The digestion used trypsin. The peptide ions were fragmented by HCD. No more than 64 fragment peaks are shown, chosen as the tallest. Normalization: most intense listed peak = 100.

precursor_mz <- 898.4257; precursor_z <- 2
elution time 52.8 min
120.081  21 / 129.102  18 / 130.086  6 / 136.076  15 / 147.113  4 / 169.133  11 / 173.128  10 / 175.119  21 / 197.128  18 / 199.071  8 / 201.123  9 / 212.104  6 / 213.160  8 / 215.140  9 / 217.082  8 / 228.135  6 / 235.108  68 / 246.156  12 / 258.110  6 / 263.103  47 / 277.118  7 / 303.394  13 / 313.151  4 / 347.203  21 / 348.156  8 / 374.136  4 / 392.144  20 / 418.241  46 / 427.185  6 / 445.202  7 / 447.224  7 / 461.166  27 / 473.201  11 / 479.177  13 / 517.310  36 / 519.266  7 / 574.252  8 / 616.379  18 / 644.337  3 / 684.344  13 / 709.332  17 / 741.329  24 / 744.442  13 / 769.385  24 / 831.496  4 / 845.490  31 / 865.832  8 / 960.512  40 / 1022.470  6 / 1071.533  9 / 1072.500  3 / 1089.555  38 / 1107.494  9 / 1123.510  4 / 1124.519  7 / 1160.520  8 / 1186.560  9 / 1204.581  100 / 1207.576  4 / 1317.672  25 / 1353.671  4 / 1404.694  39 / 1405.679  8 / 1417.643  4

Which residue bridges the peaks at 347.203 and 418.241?
Subtraction gives 71.038, which matches the residue mass of alanine (A) (71.037).

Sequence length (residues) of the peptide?
Peptide length = 16 residues.

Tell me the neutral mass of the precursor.
1794.837 Da, which is the difference m/z − 1.00728 multiplied by 2.

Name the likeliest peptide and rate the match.
- DFESLDEDTQVVATAR | 0.99

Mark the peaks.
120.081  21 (immonium F) / 129.102  18 (?) / 130.086  6 (?) / 136.076  15 (?) / 147.113  4 (?) / 169.133  11 (?) / 173.128  10 (int SL-CO) / 175.119  21 (y1) / 197.128  18 (?) / 199.071  8 (int ES-H2O) / 201.123  9 (int SL) / 212.104  6 (?) / 213.160  8 (?) / 215.140  9 (?) / 217.082  8 (int ES) / 228.135  6 (int QV) / 235.108  68 (a2) / 246.156  12 (y2) / 258.110  6 (?) / 263.103  47 (b2) / 277.118  7 (int FE) / 303.394  13 (?) / 313.151  4 (?) / 347.203  21 (y3) / 348.156  8 (?) / 374.136  4 (b3-H2O) / 392.144  20 (b3) / 418.241  46 (y4) / 427.185  6 (?) / 445.202  7 (?) / 447.224  7 (?) / 461.166  27 (b4-H2O) / 473.201  11 (?) / 479.177  13 (b4) / 517.310  36 (y5) / 519.266  7 (?) / 574.252  8 (b5-H2O) / 616.379  18 (y6) / 644.337  3 (?) / 684.344  13 (?) / 709.332  17 (?) / 741.329  24 (?) / 744.442  13 (y7) / 769.385  24 (?) / 831.496  4 (?) / 845.490  31 (y8) / 865.832  8 (?) / 960.512  40 (y9) / 1022.470  6 (?) / 1071.533  9 (?) / 1072.500  3 (?) / 1089.555  38 (y10) / 1107.494  9 (?) / 1123.510  4 (?) / 1124.519  7 (?) / 1160.520  8 (?) / 1186.560  9 (y11-H2O) / 1204.581  100 (y11) / 1207.576  4 (?) / 1317.672  25 (y12) / 1353.671  4 (?) / 1404.694  39 (y13) / 1405.679  8 (?) / 1417.643  4 (?)

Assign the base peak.
mz=1204.581; ion=y11; description=the last 11 residues (DEDTQVVATAR), charge 1+